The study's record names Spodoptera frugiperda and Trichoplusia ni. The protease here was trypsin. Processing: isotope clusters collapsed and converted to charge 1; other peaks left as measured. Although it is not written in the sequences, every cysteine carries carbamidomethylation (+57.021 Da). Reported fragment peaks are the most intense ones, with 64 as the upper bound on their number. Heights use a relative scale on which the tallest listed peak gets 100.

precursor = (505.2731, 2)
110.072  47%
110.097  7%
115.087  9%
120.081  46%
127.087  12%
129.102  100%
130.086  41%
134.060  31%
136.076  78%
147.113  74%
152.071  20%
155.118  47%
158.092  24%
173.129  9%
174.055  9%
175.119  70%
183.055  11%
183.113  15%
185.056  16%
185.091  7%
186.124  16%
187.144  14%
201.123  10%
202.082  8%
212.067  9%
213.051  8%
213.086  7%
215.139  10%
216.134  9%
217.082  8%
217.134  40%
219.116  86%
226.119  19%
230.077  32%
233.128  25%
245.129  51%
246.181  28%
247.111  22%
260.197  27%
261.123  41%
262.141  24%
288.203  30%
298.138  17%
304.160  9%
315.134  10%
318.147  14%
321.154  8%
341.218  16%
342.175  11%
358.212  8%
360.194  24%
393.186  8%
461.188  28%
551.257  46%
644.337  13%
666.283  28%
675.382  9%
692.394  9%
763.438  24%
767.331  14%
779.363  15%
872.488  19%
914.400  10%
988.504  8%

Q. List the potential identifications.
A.
  M[+15.9949]VASVPYVK (near certain, 98%)

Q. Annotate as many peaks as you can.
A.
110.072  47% unassigned
110.097  7% unassigned
115.087  9% unassigned
120.081  46% unassigned
127.087  12% unassigned
129.102  100% y1-H2O
130.086  41% y1-NH3
134.060  31% unassigned
136.076  78% imm. Y
147.113  74% y1
152.071  20% unassigned
155.118  47% unassigned
158.092  24% unassigned
173.129  9% unassigned
174.055  9% unassigned
175.119  70% unassigned
183.055  11% unassigned
183.113  15% b2-CH4SO
185.056  16% unassigned
185.091  7% unassigned
186.124  16% unassigned
187.144  14% unassigned
201.123  10% unassigned
202.082  8% unassigned
212.067  9% unassigned
213.051  8% unassigned
213.086  7% unassigned
215.139  10% unassigned
216.134  9% unassigned
217.082  8% unassigned
217.134  40% unassigned
219.116  86% a2
226.119  19% unassigned
230.077  32% unassigned
233.128  25% unassigned
245.129  51% unassigned
246.181  28% y2
247.111  22% b2
260.197  27% unassigned
261.123  41% unassigned
262.141  24% unassigned
288.203  30% unassigned
298.138  17% unassigned
304.160  9% unassigned
315.134  10% unassigned
318.147  14% b3
321.154  8% unassigned
341.218  16% unassigned
342.175  11% unassigned
358.212  8% unassigned
360.194  24% internal VPY
393.186  8% unassigned
461.188  28% unassigned
551.257  46% unassigned
644.337  13% unassigned
666.283  28% unassigned
675.382  9% unassigned
692.394  9% y6
763.438  24% y7
767.331  14% unassigned
779.363  15% unassigned
872.488  19% unassigned
914.400  10% unassigned
988.504  8% unassigned